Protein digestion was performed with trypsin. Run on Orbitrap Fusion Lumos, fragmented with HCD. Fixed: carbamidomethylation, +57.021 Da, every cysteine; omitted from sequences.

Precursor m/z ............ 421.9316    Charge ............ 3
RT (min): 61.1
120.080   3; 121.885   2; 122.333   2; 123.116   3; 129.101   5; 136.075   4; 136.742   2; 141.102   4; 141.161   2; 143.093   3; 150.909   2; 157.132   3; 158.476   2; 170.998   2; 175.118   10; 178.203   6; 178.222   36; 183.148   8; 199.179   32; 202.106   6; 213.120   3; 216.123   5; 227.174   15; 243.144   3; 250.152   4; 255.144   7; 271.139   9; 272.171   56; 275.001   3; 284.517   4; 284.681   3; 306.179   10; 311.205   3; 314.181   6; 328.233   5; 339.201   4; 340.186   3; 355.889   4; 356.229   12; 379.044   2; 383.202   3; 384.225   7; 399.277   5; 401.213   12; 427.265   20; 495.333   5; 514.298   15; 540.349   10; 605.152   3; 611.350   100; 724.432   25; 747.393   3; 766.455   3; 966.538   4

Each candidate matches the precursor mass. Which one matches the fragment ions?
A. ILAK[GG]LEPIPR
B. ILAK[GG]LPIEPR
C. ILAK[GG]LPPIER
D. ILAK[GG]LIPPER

B (ILAK[GG]LPIEPR). Totals of matched b and y ions: 7 for A, 9 for B, 7 for C and 7 for D.

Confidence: very strong
Interpreted peaks: 175.118 y1, 272.171 y2, 401.213 y3, 514.298 y4, 611.350 y5, 306.179 y5++, 724.432 y6, 227.174 b2, 540.349 b4, 255.144 y2-NH3, 383.202 y3-H2O, 199.179 a2, 314.181 AK[GG] internal, 328.233 K[GG]L-CO internal, 340.186 PIE internal, 356.229 K[GG]L internal, 427.265 LAK[GG] internal